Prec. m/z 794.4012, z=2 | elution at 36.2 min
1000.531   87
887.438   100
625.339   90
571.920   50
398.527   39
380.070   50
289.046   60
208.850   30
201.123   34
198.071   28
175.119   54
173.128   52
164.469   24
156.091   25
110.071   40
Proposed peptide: TVYSHLFDHVVDR
Est. probability: 90%
Chemical formula: C72H106N20O21
Theoretical neutral mass: 1586.7841 Da
Mass error: +2.3 ppm
Intensity explained: 60%
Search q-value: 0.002
Measured neutral mass: 1586.788 Da
What each peak is:
y1 +R: 175.119
y5: 625.339
y7 +FD: 887.438
y8 +L: 1000.531
b2 +TV: 201.123
a2: 173.128
imm H: 110.071

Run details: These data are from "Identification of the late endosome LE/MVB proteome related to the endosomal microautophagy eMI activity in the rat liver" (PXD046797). The sample comes from Rattus norvegicus. Proteins were proteolysed with trypsin.